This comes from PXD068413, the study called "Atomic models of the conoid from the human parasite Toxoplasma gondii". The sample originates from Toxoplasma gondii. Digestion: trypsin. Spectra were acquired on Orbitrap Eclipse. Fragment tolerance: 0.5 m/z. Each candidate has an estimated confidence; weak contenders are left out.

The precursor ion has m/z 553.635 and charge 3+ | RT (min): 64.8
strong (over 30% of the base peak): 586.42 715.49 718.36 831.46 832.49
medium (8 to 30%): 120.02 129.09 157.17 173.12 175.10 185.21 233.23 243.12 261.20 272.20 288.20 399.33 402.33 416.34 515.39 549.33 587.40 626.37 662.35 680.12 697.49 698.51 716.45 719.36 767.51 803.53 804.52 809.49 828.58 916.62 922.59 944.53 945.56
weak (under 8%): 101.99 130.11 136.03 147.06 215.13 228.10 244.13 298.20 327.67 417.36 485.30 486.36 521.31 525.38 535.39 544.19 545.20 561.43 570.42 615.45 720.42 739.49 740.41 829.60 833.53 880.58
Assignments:
y_1+ 175.10
y_2+ 288.20
y_3+ 416.34
y_4+ 515.39
y_5+ 586.42
y_6+ 715.49
y_7+ 828.58
b_2+ 261.20
b_6+ 718.36
b_7+ 831.46
b_8+ 944.53
y_1-H2O+ 157.17
y_6-H2O+ 697.49
b_2-H2O+ 243.12
a_1+ 120.02
a_2+ 233.23
y_3-NH3+ or b_3-H2O+ 399.33
y_5+ 13C 587.40
y_6+ 13C 716.45
b_6+ 13C 719.36
y_7+ 13C 829.60
b_7+ 13C 832.49
b_8+ 13C 945.56
Call: M(+15.99)LRDEGLIEAVQLR
Confidence: 0.99
Formula: C70H123N21O23S | Calculated mass: 1657.8821 Da | Share of listed intensity explained: 64% | Backbone bonds with an ion: 9 of 13 | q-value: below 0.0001 | From protein: Rhoptry neck protein 2 (RON2, B6KV60) | Protein positions: 171-184 | Species: Toxoplasma gondii | Neutral mass: 1657.883 Da | Residues the ladder does not order: M1-L2, R3-G6